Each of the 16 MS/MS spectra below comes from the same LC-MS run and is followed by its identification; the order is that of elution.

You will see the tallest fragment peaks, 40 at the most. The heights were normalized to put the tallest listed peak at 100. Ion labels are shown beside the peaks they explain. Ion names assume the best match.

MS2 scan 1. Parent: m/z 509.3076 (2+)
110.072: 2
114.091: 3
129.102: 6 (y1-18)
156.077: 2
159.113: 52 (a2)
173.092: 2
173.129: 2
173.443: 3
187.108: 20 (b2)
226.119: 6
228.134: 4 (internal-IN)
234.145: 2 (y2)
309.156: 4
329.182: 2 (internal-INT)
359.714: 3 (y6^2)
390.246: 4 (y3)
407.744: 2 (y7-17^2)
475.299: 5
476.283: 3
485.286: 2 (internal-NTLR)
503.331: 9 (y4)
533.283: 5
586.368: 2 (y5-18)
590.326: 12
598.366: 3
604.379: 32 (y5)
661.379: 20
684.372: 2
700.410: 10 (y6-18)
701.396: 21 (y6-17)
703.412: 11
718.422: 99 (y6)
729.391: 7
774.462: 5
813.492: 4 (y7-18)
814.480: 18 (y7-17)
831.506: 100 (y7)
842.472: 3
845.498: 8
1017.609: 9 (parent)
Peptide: SVINTLRSK
Estimated confidence: near certain

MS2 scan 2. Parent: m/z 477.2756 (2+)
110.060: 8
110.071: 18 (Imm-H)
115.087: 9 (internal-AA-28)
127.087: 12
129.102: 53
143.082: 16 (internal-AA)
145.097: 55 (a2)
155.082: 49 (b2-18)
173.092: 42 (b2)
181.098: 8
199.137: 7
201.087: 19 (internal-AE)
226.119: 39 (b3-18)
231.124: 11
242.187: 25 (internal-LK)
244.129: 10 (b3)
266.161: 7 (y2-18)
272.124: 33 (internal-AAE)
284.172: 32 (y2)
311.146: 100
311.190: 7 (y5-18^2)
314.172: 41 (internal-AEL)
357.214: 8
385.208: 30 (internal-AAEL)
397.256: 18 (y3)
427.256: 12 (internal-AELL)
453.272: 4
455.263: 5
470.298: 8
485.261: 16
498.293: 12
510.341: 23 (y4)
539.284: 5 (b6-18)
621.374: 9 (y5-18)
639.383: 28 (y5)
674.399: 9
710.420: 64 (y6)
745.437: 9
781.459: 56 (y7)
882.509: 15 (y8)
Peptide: ATAAELLKH
Estimated confidence: near certain

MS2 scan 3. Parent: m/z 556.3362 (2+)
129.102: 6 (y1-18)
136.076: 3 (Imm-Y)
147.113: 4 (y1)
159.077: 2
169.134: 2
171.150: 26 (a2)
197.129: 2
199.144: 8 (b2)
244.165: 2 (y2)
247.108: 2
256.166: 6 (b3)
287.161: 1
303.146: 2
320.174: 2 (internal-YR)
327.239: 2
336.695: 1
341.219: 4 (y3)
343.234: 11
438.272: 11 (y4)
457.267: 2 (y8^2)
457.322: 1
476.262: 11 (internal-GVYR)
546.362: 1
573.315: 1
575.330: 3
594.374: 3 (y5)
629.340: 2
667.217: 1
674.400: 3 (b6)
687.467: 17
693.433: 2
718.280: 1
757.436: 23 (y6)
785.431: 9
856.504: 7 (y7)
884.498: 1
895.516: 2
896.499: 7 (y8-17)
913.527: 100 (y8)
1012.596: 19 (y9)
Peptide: VVGVYRPPPK
Estimated confidence: near certain

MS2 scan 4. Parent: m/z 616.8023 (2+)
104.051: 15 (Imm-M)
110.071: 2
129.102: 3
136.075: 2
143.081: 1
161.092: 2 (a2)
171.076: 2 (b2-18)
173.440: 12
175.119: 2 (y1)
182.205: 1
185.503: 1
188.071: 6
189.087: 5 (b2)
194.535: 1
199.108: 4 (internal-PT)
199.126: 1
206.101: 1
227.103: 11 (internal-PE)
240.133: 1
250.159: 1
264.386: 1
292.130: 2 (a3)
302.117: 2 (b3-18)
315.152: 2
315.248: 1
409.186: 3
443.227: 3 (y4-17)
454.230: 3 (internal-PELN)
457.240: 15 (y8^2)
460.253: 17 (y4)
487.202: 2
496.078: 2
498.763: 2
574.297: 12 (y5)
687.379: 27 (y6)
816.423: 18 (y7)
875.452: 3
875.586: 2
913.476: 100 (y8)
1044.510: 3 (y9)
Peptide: STMPELNPTSR
Estimated confidence: near certain

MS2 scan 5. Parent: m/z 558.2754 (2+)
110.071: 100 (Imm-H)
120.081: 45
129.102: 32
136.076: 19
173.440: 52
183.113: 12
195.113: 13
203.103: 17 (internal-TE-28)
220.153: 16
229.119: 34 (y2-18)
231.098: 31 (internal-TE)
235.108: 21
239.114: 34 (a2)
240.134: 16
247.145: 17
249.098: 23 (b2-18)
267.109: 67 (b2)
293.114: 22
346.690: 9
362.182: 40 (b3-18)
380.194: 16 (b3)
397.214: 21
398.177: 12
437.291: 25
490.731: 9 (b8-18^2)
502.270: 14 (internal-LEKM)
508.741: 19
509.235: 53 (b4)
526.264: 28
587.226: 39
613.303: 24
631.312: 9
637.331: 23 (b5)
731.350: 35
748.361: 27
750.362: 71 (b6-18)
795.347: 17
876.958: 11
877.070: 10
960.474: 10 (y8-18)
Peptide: HELEKMTEV
Estimated confidence: near certain

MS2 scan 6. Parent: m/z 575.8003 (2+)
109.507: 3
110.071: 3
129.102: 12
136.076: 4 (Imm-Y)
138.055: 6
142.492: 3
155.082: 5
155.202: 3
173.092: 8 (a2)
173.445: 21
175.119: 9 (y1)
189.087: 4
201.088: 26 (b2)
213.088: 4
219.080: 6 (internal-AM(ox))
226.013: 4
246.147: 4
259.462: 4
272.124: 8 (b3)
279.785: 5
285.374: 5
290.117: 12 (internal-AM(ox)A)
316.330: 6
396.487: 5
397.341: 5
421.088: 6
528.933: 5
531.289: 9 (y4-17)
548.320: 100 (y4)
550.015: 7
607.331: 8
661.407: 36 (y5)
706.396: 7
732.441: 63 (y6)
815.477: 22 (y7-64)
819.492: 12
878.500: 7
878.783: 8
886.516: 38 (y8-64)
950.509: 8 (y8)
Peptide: AEAM(ox)ALPLYR
Estimated confidence: near certain

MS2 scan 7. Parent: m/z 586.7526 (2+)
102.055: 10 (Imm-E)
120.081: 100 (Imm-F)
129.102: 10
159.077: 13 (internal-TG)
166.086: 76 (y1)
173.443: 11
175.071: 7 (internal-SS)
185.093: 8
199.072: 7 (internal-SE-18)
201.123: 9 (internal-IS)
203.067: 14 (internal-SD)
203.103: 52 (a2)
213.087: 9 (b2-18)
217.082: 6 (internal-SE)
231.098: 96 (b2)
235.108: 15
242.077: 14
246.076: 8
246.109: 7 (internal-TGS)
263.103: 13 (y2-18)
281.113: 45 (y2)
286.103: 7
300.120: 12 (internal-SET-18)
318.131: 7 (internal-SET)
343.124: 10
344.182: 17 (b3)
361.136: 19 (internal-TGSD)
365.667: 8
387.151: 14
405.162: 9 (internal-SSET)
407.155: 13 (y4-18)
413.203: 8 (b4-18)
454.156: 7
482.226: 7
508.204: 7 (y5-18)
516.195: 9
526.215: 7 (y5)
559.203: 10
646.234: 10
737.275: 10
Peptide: TEISSETGSDF
Estimated confidence: near certain

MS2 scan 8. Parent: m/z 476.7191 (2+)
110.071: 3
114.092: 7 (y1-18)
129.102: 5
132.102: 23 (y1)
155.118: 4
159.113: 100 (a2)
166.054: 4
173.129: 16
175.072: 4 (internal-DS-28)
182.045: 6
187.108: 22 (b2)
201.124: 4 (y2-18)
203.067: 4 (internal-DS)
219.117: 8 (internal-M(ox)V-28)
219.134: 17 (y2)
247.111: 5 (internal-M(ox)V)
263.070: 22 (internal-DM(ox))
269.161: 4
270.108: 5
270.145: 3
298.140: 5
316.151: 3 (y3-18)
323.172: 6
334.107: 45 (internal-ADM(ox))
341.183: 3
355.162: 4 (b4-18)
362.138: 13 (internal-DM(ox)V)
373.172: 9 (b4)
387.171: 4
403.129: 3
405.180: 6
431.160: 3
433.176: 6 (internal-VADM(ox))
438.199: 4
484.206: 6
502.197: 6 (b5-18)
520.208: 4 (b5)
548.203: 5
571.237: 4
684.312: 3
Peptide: SVADM(ox)VDSI
Estimated confidence: near certain

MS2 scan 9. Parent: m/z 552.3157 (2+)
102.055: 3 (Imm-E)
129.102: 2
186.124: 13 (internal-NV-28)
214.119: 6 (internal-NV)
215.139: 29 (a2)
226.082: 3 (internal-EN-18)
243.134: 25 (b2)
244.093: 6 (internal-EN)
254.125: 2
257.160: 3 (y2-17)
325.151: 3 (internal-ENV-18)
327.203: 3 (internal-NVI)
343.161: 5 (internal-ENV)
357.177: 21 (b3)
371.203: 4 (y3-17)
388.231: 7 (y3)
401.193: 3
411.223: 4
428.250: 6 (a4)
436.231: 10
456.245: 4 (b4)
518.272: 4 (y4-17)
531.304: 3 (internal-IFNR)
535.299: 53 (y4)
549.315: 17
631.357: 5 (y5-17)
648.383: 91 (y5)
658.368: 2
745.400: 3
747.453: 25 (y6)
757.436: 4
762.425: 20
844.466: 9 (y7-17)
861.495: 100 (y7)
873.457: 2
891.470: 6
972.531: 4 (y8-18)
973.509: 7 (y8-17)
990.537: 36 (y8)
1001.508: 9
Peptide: IENVIFNRV
Estimated confidence: near certain

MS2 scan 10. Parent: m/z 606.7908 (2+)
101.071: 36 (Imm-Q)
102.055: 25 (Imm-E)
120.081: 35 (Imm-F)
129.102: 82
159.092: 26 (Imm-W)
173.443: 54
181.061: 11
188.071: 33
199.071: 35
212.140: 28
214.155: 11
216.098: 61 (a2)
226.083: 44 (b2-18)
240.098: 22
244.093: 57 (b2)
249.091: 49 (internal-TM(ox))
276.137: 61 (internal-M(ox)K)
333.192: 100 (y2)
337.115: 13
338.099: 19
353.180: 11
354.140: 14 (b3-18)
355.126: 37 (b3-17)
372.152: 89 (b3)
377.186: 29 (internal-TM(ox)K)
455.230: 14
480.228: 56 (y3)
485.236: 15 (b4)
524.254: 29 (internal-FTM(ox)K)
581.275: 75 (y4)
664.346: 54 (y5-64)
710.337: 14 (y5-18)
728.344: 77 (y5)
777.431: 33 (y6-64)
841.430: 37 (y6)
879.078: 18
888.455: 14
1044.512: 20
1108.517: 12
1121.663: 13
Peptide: NEQLFTM(ox)KW
Estimated confidence: near certain

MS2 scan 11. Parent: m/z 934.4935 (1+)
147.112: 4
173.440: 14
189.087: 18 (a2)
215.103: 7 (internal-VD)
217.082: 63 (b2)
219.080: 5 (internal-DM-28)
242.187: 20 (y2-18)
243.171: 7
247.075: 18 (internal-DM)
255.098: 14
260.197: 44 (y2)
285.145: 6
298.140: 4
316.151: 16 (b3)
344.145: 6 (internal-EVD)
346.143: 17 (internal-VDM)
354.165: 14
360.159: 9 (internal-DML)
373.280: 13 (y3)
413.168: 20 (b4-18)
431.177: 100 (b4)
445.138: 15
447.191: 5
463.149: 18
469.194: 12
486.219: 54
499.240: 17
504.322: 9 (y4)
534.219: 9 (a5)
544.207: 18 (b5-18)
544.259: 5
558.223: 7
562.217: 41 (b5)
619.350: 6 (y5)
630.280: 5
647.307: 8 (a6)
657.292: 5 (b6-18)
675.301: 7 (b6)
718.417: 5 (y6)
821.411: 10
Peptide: SEVDMLKI
Estimated confidence: near certain

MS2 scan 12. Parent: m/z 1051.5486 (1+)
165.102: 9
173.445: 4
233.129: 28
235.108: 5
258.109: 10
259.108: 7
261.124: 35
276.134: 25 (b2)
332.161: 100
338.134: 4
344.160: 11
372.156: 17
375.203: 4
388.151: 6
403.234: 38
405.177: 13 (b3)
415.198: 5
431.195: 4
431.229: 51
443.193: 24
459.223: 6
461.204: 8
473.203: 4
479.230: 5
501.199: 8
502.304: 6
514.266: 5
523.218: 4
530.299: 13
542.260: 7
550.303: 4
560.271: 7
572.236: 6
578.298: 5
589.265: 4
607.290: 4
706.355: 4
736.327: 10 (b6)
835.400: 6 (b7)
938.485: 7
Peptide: FQEPYAVVV
Estimated confidence: very likely

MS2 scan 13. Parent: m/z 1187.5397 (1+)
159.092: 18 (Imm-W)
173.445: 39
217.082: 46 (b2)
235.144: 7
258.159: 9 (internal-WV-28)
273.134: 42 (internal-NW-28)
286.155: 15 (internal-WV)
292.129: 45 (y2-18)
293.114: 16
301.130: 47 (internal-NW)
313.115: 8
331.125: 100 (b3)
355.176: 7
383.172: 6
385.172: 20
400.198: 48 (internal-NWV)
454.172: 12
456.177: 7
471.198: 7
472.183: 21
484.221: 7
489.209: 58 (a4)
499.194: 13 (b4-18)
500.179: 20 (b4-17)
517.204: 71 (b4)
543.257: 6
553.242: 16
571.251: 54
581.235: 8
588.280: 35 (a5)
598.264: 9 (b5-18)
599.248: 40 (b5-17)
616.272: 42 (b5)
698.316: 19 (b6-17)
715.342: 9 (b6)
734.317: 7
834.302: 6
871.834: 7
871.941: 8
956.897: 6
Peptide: SENWVVYQY
Estimated confidence: near certain

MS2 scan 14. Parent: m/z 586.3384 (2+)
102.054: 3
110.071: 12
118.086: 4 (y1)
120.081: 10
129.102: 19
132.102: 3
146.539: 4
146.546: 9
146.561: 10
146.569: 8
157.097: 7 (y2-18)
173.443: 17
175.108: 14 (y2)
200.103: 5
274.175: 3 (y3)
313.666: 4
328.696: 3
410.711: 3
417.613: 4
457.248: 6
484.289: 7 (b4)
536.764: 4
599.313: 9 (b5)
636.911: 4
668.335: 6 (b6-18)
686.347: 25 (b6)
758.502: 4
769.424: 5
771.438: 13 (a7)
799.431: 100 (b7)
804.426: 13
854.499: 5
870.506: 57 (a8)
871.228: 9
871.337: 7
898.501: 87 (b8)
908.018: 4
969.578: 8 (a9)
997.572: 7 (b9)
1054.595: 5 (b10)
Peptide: RVIDDSLVVGV
Estimated confidence: near certain

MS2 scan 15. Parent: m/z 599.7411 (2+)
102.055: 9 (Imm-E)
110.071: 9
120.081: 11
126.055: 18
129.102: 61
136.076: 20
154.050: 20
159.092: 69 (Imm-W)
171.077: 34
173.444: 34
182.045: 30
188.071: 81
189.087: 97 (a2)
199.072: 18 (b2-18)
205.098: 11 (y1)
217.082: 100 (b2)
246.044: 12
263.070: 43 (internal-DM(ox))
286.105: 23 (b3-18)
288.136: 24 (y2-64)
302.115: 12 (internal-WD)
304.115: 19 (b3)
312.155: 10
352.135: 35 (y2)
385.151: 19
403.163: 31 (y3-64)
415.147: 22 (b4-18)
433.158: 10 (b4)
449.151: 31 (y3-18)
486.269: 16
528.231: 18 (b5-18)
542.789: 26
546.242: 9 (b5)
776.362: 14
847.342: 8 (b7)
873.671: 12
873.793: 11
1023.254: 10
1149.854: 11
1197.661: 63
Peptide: SESELWDM(ox)W
Estimated confidence: near certain

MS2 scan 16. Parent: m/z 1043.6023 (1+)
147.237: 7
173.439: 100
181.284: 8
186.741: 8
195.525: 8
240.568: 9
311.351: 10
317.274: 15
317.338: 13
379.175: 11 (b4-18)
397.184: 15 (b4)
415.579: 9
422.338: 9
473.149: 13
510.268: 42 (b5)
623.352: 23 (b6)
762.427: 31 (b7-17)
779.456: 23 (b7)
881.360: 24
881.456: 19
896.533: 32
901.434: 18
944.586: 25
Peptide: SATHLLRVF
Estimated confidence: very likely

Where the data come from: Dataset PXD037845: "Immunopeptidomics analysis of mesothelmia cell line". Origin (species): Homo sapiens. Cryomilled cells lysed in IGEPAL buffer; HLA-I complexes captured with W6/32 antibody, eluted with 10% acetic acid, RP-HPLC fractionated into 48 fractions concatenated to 10; nanoLC C18 Orbitrap Fusion DDA, HCD, no enzyme. No protease was added before measurement. Tandem mass spectra were obtained on Orbitrap Fusion.